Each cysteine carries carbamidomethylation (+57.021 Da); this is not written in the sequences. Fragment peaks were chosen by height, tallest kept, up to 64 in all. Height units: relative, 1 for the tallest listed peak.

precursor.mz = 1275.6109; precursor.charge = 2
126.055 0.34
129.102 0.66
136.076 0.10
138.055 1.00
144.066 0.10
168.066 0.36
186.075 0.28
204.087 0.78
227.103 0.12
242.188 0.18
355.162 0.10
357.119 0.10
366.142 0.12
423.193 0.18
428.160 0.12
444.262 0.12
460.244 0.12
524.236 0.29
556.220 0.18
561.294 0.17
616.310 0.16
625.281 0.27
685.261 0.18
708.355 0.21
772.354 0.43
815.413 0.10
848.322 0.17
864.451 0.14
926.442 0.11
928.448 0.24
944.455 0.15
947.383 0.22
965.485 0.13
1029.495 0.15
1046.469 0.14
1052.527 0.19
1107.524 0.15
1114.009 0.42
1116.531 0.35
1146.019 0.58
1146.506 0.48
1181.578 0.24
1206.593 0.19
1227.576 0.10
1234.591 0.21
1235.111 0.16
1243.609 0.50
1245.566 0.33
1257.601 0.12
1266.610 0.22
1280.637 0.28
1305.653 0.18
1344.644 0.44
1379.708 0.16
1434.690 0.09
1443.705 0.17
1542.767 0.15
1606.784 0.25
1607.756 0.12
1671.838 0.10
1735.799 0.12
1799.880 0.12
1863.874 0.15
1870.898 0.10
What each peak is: y3 at 423.193 | y4 at 524.236 | y5 at 625.281 | y6 at 772.354 | y8 at 928.448 | y9 at 1029.495 | y10 at 1116.531 | y11 at 1245.566 | y12 at 1344.644 | y13 at 1443.705 | y14 at 1606.784 | y15 at 1735.799 | y17 at 1863.874 | b2 at 242.188 | b3 at 444.262 | b5 at 616.310 | b8 at 815.413 | b9 at 944.455 | b10 at 1107.524 | b11 at 1206.593 | b12 at 1305.653 | b13 at 1434.690 | y1-18 at 129.102 | y4-64 at 460.244 | y5-64 at 561.294 | y6-64 at 708.355 | y8-64 at 864.451 | y10-64 at 1052.527 | y11-64 at 1181.578 | y11-18 at 1227.576 | y12-64 at 1280.637 | y13-64 at 1379.708 | y14-64 at 1542.767 | y17-64 at 1799.880 | y21-18^2 at 1146.019 | y21-17^2 at 1146.506 | b9-18 at 926.442 | prec-64^2 at 1243.609 | prec-18^2 at 1266.610 | imm. Y at 136.076
Best candidate: IKW[+15.9949]GDAGAEYVVESTGVFTTM[+15.9949]EK [high]
Formula: C113H172N26O39S; Mass error: +3.0 ppm; Cleavages seen: 16 of 22; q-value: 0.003; Source protein: Glyceraldehyde-3-phosphate dehydrogenase (GAPDH, P04406); Location: 85-107; Organism: Homo sapiens

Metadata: The material is from Homo sapiens. Conditions of this sample: material: integrin adhesion complexes from keratinocytes; time: 72 h culture; extract: DTBP-crosslinked integrin adhesion complex isolation, in-gel trypsin digestion. Peptides were produced with trypsin as the protease. Mass spectrometer used: Q Exactive HF.